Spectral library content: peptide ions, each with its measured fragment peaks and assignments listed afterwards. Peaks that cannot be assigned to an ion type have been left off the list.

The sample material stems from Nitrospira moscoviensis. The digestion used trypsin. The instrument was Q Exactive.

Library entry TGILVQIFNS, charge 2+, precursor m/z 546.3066
-----
[84.045, 42] [Imm-Q-NH3];
[86.097, 1000] [Imm-L/I];
[87.055, 146] [Imm-N];
[88.039, 26] [y(1)-H2O];
[101.071, 78] [Imm-Q];
[106.050, 154] [y(1)];
[120.080, 666] [Imm-F];
[131.081, 25] [a(2)];
[159.076, 77] [b(2)];
[185.164, 53] [internal LV-CO];
[199.180, 36] [internal IL-CO];
[202.081, 139] [y(2)-H2O];
[203.065, 267] [y(2)-NH3];
[213.158, 62] [internal LV];
[214.153, 92] [internal QI-CO];
[220.092, 179] [y(2)];
[227.172, 33] [internal IL];
[228.133, 156] [internal VQ];
[233.163, 61] [internal IF-CO];
[242.148, 83] [internal QI];
[244.164, 30] [a(3)];
[254.148, 30] [b(3)-H2O];
[261.158, 50] [internal IF];
[262.117, 151] [internal FN];
[272.159, 359] [b(3)];
[284.196, 43] [internal GIL];
[341.216, 206] [internal LVQ];
[349.149, 45] [y(3)-H2O];
[350.131, 71] [y(3)-NH3];
[357.249, 38] [a(4)];
[367.159, 31] [y(3)];
[367.232, 25] [b(4)-H2O];
[385.243, 127] [b(4)];
[389.216, 23] [internal QIF];
[454.299, 31] [internal ILVQ];
[456.317, 35] [a(5)];
[484.312, 69] [b(5)];
[594.358, 41] [b(6)-H2O];
[612.369, 56] [b(6)];
[725.448, 28] [b(7)]
-----
ID confidence: 99%

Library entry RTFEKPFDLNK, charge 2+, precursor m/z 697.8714
-----
[129.101, 1000] [y(1)-H2O];
[130.086, 266] [y(1)-NH3];
[147.112, 296] [y(1)];
[244.128, 217] [y(2)-NH3];
[261.154, 721] [y(2)];
[360.152, 251] [internal PFD];
[374.238, 403] [y(3)];
[511.256, 302] [b(8)^2];
[534.264, 471] [b(4)];
[567.804, 185] [b(9)^2];
[587.275, 123] [internal PFDLN];
[662.359, 631] [b(5)];
[689.356, 206] [p-NH3^2];
[689.860, 231] [p-NH3^2 13C];
[1021.502, 940] [b(8)]
-----
ID confidence: 99%

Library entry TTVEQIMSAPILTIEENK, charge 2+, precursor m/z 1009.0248
-----
[173.127, 82] [internal TV-CO];
[175.106, 107] [a(2)];
[183.148, 180] [internal PI-CO];
[185.091, 479] [b(2)-H2O];
[201.122, 185] [internal TV];
[203.102, 268] [b(2)];
[211.143, 241] [internal PI];
[214.154, 113] [internal QI-CO];
[215.138, 110] [internal LT];
[229.117, 396] [internal VE];
[240.097, 247] [internal EQ-H2O];
[242.149, 118] [internal QI];
[244.128, 74] [y(2)-NH3];
[258.107, 469] [internal EQ];
[261.154, 296] [y(2)];
[284.159, 814] [b(3)-H2O];
[302.170, 162] [b(3)];
[312.154, 75] [internal TVE-H2O];
[324.226, 254] [internal PIL];
[330.163, 80] [internal TVE];
[353.180, 221] [internal EQI-H2O];
[357.175, 472] [internal VEQ];
[371.191, 199] [internal EQI];
[372.186, 192] [y(3)-H2O];
[390.196, 160] [y(3)];
[403.215, 77] [a(4)];
[413.200, 169] [b(4)-H2O];
[431.211, 285] [b(4)];
[458.219, 76] [internal TVEQ];
[470.259, 98] [internal VEQI];
[501.227, 167] [y(4)-H2O];
[519.238, 568] [y(4)];
[538.360, 76] [internal PILTI];
[541.258, 217] [b(5)-H2O];
[559.269, 284] [b(5)];
[632.322, 360] [y(5)];
[654.344, 131] [b(6)-H2O];
[667.401, 139] [internal PILTIE];
[672.355, 162] [b(6)];
[733.369, 490] [y(6)];
[846.451, 353] [y(7)];
[1039.567, 116] [y(9)-NH3];
[1056.587, 1000] [y(9)];
[1127.626, 306] [y(10)];
[1214.658, 402] [y(11)];
[1345.697, 549] [y(12)];
[1458.776, 227] [y(13)]
-----
ID confidence: 99%

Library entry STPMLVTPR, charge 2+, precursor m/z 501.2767
-----
[70.066, 1000] [Imm-P];
[72.081, 339] [Imm-V];
[74.060, 106] [Imm-T];
[86.097, 839] [Imm-L/I];
[104.053, 58] [Imm-M];
[112.087, 97] [Imm-R-NH3];
[158.092, 134] [y(1)-NH3];
[161.091, 46] [a(2)];
[175.118, 434] [y(1)];
[189.086, 53] [b(2)];
[255.145, 69] [y(2)-NH3];
[272.170, 124] [y(2)];
[373.219, 55] [y(3)];
[472.287, 156] [y(4)];
[585.366, 354] [y(5)];
[716.406, 166] [y(6)];
[813.457, 147] [y(7)]
-----
ID confidence: 90%

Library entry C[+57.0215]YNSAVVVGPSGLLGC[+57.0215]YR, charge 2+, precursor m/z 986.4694
-----
[136.076, 51] [Imm-Y];
[175.118, 123] [y(1)];
[273.118, 87] [internal NSA];
[296.104, 250] [a(2)];
[324.101, 152] [b(2)];
[372.188, 71] [internal NSAV];
[438.144, 163] [b(3)];
[507.162, 70] [b(4)-H2O];
[555.231, 117] [y(4)];
[578.202, 69] [b(5)-H2O];
[596.218, 70] [b(5)];
[668.317, 66] [y(5)];
[678.244, 65] [b(6)-NH3];
[695.281, 63] [b(6)];
[777.329, 73] [b(7)-NH3];
[1022.510, 344] [y(9)];
[1062.506, 65] [y(10)-NH3];
[1079.524, 1000] [y(10)];
[1178.595, 502] [y(11)];
[1277.668, 519] [y(12)];
[1376.733, 197] [y(13)];
[1447.751, 83] [y(14)]
-----
ID confidence: 99%